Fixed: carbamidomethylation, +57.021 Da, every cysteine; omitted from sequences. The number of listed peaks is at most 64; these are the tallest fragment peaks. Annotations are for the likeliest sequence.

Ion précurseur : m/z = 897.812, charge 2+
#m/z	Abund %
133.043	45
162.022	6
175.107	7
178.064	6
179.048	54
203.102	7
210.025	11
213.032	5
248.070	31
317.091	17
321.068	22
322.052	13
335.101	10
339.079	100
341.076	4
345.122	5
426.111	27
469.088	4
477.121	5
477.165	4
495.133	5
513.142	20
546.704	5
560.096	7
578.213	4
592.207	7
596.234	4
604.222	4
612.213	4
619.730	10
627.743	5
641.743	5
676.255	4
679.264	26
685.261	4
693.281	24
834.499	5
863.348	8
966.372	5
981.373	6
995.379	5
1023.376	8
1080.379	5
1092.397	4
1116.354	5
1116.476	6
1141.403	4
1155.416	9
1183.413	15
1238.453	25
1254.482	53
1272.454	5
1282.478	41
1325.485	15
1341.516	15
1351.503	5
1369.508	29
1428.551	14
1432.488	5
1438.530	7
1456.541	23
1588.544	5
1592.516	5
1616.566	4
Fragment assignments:
C(cam) immonium 133.04
a2 175.11
y1 179.05
b2 203.10
int. SC 248.07
int. SSC-18 317.09
y2-18 321.07
int. SSC 335.10
y2 339.08
b3-18 345.12
y3 426.11
int. CCR 477.17
y4-18 495.13
y4 513.14
int. TCCR 578.21
b9^2 592.21
int. PSCCV 604.22
y5 612.21
b10^2 641.74
b11-18^2 676.26
b5 679.26
b11^2 685.26
b7 863.35
a8 995.38
b8 1023.38
y9 1116.35
a9 1155.42
b9 1183.41
a10 1254.48
y10 1272.45
b10 1282.48
a11 1341.52
b11-18 1351.50
b11 1369.51
a12 1428.55
y11 1432.49
b12-18 1438.53
b12 1456.54
y12 1592.52
b13 1616.57
Top candidate: TTCCRPSCCVSSCC
Conf.: 0.99
Alternatives: none
Modifications: only the fixed ones; Explained intensity: 78%; Bond coverage: 11 of 13; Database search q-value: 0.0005; Observed mass: 1793.609 Da; Residues the ladder does not order: P6-S7

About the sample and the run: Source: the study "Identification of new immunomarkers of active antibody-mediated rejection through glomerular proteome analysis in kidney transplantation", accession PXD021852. This sample is of Homo sapiens origin. Fifty glomerular sections laser-microdissected from FFPE biopsies; formalin cross-link reversal, short SDS-PAGE, in-gel trypsin digestion; nanoLC C18 50 cm, 55 min gradient, Orbitrap Fusion Lumos positive DDA HCD; Mascot search, label-free XIC quantification. Conditions of this sample: material: laser-microdissected glomeruli from FFPE kidney allograft biopsy. The digest was prepared with trypsin. Source instrument: Orbitrap Fusion Lumos.